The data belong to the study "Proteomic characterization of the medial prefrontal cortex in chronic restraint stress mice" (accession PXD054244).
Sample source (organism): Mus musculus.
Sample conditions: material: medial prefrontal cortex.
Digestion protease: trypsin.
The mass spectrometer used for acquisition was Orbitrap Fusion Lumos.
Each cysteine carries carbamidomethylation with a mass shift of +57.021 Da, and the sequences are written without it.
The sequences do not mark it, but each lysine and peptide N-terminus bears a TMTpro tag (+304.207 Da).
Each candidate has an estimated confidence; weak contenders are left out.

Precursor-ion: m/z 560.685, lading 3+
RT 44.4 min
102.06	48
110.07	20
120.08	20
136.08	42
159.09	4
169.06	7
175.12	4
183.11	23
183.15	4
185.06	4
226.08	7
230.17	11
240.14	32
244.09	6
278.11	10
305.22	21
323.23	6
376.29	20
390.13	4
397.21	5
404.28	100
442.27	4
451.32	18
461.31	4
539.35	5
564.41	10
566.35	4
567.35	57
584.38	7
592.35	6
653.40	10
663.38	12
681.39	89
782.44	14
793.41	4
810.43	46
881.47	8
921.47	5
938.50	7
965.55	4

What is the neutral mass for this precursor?
Taking the proton mass 1.00728 off the m/z and then multiplying by 3 gives 1679.033 Da.

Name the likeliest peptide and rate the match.
VGMAVGSPLLK - almost certain, 99%

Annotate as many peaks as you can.
305.22  intact tag
376.29  a1
404.28  b1
451.32  y1
461.31  b2
564.41  y2
592.35  b3
663.38  b4

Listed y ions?
y1 and y2.